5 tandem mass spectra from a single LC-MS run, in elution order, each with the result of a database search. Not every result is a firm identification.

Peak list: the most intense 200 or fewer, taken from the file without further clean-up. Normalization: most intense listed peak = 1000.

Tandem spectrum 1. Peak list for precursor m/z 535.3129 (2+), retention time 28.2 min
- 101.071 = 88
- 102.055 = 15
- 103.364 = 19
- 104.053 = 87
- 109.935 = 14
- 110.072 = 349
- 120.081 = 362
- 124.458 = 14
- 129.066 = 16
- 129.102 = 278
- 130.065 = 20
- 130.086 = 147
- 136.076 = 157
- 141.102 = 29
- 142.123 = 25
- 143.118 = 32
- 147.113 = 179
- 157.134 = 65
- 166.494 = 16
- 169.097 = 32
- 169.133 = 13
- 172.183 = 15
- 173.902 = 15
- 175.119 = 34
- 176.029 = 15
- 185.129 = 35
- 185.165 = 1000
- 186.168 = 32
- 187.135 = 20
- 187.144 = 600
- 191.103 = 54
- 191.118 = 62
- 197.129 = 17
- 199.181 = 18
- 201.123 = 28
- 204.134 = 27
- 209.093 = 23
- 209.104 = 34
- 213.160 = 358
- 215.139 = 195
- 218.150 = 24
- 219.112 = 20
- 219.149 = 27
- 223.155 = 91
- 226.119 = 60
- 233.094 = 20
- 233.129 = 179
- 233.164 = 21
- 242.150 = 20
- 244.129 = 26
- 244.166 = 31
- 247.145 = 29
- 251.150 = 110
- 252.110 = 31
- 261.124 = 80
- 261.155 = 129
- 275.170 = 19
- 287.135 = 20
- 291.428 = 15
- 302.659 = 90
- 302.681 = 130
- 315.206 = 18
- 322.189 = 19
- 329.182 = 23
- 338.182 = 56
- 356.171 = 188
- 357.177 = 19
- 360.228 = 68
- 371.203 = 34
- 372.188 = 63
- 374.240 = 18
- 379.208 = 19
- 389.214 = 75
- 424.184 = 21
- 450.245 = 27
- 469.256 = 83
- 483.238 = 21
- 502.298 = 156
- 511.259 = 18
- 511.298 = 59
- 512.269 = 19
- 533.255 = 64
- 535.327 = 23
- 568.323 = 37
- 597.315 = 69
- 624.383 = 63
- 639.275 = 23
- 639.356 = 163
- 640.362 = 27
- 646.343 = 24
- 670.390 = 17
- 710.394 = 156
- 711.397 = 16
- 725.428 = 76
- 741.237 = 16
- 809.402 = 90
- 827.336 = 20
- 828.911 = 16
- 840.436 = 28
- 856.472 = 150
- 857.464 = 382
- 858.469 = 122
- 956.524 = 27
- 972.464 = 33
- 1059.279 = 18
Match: LVFAHLQNK
Confidence: almost certain
Precursor error: +3.0 ppm
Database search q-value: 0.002
Explained peaks:
101.071,imm(Q)
110.072,imm(H)
120.081,imm(F)
129.102,y1-H2O
130.086,y1-NH3
147.113,y1
185.165,a2
186.168,a2 M+1
191.118,internal FA-CO
209.104,internal AH
213.160,b2
219.112,internal FA
219.149,internal VF-CO
223.155,internal HL-CO
242.150,internal LQ
244.129,y2-NH3
247.145,internal VF
251.150,internal HL
261.155,y2
322.189,internal AHL
356.171,internal FAH
357.177,internal FAH M+1
360.228,b3
371.203,y3-H2O
372.188,y3-NH3
379.208,internal HLQ
389.214,y3
450.245,internal AHLQ
469.256,internal FAHL
502.298,y4
568.323,b5
639.356,y5
640.362,y5 M+1
710.394,y6
711.397,y6 M+1
840.436,y7-NH3
857.464,y7
858.469,y7 M+1
956.524,y8

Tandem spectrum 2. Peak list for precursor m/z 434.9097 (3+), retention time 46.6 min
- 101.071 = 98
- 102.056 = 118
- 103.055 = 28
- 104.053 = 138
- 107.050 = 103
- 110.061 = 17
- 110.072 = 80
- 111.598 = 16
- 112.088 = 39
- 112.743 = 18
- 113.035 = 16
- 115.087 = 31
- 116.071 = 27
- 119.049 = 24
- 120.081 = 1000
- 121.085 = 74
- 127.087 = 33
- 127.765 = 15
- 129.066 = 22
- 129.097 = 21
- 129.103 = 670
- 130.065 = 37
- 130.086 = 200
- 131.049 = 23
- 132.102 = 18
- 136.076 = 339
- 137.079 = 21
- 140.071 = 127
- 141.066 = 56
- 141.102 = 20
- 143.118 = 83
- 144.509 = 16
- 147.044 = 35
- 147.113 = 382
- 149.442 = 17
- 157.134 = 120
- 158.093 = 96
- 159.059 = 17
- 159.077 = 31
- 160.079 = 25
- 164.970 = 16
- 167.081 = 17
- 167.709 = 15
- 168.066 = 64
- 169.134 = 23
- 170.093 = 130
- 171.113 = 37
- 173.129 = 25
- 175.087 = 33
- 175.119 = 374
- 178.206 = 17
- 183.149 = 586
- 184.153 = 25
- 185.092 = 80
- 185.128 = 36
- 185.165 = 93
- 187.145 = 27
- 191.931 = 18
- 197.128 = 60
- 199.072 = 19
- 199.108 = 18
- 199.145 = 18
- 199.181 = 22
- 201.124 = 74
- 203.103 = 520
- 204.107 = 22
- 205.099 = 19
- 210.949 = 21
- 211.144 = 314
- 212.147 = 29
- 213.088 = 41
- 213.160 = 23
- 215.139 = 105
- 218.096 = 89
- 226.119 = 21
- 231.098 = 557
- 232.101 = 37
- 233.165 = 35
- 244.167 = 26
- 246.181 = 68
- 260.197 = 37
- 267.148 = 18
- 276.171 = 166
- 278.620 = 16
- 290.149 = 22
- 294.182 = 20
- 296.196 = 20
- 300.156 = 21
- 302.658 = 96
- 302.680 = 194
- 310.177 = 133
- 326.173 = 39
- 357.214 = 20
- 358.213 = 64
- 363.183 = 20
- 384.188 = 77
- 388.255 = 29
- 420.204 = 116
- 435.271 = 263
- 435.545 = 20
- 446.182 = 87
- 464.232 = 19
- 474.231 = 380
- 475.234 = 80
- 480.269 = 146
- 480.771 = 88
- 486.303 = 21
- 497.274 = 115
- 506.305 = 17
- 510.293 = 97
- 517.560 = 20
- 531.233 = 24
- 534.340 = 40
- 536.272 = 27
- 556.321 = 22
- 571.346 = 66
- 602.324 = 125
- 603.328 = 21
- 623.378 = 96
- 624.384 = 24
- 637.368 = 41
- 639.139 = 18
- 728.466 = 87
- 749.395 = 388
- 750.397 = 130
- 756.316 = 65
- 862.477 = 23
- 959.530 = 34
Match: TEIPIFKPSDR
Confidence: almost certain
Precursor error: +7.1 ppm
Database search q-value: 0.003
Explained peaks:
102.056,imm(E)
112.088,imm(R-NH3)
120.081,imm(F)
121.085,imm(F) M+1
158.093,y1-NH3
175.119,y1
203.103,a2
204.107,a2 M+1
213.088,b2-H2O
231.098,b2
232.101,b2 M+1
290.149,y2
326.173,b3-H2O
358.213,y9(3+)
474.231,y4
475.234,y4 M+1
480.269,y8(2+)
480.771,y8(2+) M+1
602.324,y5
603.328,y5 M+1
749.395,y6
750.397,y6 M+1
862.477,y7
959.530,y8

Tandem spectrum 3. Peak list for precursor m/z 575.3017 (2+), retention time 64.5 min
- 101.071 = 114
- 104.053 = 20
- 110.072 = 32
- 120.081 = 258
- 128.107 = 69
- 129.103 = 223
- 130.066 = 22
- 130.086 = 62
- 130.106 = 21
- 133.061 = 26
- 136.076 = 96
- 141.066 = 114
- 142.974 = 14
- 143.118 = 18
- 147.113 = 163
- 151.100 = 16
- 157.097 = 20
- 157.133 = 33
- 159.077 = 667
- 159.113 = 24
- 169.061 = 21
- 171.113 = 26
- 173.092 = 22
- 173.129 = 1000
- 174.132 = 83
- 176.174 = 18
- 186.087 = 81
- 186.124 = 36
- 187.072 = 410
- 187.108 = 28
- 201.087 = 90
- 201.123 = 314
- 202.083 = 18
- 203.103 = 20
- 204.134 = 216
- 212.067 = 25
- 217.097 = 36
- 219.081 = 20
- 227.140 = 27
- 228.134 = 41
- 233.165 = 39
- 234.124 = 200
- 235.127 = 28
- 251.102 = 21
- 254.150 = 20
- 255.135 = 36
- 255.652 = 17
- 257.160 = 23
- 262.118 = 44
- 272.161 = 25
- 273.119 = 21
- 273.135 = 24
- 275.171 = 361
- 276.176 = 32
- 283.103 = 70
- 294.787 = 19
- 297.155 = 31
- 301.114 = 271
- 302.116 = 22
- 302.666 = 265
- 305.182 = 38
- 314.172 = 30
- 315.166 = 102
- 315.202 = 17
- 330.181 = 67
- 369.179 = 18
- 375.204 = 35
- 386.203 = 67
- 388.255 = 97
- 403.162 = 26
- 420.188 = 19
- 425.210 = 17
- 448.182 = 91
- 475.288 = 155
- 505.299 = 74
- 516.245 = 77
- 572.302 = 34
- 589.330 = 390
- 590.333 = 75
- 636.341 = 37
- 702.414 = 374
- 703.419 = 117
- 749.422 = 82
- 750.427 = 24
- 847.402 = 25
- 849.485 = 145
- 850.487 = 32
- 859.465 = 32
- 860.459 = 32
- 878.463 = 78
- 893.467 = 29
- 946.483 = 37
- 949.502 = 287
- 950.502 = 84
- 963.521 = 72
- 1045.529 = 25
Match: DANFINSLAGK
Confidence: almost certain
Precursor error: +5.4 ppm
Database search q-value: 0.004
Explained peaks:
120.081,imm(F)
129.103,y1-H2O
130.086,y1-NH3
130.106,y1-H2O M+1
147.113,y1
159.077,a2
169.061,b2-H2O
173.129,internal SL-CO
174.132,internal SL-CO M+1
186.087,internal AN
186.124,y2-H2O
187.072,b2
187.108,y2-NH3
201.123,internal SL
202.083,internal NS
204.134,y2
228.134,internal IN
234.124,internal NF-CO
235.127,internal NF-CO M+1
254.150,internal SLA-H2O
257.160,y3-H2O
262.118,internal NF
272.161,internal SLA
273.119,a3
275.171,y3
276.176,y3 M+1
283.103,b3-H2O
297.155,internal INS-H2O
301.114,b3
302.116,b3 M+1
315.166,internal INS
375.204,internal NFI
386.203,internal NSLA
388.255,y4
420.188,a4
448.182,b4
475.288,y5
572.302,y6-NH3
589.330,y6
590.333,y6 M+1
702.414,y7
703.419,y7 M+1
849.485,y8
850.487,y8 M+1
963.521,y9

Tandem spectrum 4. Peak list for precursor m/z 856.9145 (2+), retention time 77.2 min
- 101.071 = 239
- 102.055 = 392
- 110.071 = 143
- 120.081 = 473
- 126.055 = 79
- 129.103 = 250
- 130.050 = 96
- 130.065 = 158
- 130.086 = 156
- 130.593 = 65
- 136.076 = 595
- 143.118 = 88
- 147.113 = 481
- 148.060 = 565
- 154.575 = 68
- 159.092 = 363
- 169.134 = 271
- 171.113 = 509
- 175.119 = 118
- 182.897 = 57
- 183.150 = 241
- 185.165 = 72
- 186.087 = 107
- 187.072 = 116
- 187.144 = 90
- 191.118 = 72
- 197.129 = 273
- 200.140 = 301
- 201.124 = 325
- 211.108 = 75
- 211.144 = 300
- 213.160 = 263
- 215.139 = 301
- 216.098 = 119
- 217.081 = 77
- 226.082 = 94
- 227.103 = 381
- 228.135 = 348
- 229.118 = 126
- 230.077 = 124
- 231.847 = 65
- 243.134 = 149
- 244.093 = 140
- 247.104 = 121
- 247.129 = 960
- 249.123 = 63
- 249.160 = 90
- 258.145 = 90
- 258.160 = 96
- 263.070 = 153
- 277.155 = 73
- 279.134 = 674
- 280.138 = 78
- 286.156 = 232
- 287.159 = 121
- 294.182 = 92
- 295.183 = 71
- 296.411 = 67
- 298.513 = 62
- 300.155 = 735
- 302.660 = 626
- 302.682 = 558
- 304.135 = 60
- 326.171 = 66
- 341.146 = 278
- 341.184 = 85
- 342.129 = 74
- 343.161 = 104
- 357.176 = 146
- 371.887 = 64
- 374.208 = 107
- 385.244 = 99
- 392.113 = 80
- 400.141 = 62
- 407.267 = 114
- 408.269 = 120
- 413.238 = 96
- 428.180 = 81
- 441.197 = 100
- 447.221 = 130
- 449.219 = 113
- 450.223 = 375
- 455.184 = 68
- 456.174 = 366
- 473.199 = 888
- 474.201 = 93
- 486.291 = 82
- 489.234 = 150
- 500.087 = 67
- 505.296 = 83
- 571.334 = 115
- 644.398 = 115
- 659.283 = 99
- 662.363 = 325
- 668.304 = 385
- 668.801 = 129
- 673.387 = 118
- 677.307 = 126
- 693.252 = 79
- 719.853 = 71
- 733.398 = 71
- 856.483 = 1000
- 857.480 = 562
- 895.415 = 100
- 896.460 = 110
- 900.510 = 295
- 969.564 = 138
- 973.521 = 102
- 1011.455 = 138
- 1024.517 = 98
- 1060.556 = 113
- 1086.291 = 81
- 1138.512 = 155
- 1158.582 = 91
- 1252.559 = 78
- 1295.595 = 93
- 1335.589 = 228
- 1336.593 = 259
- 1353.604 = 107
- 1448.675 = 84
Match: LGEIEDTHGWNTIVE
Confidence: almost certain
Precursor error: +5.3 ppm
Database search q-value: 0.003
Explained peaks:
102.055,imm(E)
110.071,imm(H)
130.050,y1-H2O
143.118,a2
148.060,y1
159.092,imm(W)
171.113,b2
229.118,y2-H2O
247.129,y2
300.155,b3
385.244,a4
413.238,b4
668.304,b12-H2O(2+)
668.801,b12-H2O(2+) M+1
677.307,b12(2+)
895.415,b8
1138.512,b10
1252.559,b11
1335.589,b12-H2O
1336.593,b12-H2O M+1
1353.604,b12
1448.675,b13-H2O

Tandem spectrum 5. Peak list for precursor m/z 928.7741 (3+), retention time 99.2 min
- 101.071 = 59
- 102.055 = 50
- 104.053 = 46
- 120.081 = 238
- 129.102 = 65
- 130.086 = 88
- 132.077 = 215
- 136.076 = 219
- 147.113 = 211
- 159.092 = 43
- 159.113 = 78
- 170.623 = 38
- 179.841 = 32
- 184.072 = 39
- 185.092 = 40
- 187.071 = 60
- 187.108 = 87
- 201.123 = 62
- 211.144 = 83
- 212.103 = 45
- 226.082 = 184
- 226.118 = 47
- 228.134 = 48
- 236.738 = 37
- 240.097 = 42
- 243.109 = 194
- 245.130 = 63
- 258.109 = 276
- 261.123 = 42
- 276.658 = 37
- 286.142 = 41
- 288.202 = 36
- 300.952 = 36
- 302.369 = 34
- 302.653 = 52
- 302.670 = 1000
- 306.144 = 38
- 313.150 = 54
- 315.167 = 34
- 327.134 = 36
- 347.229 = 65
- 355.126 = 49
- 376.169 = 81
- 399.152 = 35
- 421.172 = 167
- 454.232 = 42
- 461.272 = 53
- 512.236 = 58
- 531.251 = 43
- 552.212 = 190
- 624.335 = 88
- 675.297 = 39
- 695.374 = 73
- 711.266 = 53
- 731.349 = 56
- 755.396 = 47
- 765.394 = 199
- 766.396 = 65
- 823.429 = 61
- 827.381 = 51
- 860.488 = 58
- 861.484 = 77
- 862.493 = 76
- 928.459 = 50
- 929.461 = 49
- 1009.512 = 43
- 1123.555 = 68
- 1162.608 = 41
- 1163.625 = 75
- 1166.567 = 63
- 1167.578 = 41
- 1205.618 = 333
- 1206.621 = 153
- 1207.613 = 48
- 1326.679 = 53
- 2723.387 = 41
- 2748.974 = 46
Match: not identified

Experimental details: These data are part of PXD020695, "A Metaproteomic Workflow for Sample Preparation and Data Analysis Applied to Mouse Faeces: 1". Methodological study of metaproteomics on mouse faeces, assessing sample preparation (with or without low speed centrifugation to remove debris) and data analysis strategies such as metagenome-derived versus single-organism databases and one- versus two-step searches. Metaproteome results are compared with metagenome taxonomy and function. Faecal microbial cells extracted in phosphate/Tween buffer, SDS lysis with bead beating, acetone/methanol precipitation, LysC/trypsin digestion, C18 StageTips; EASY-nLC 1200 with 20 cm C18 column, 113 min gradient, Q Exactive HF top-12 DDA with HCD. Conditions of this sample: organism: mouse gut metagenome; material: faeces. The protease here was trypsin. Instrument: Q Exactive HF; fragmentation: HCD.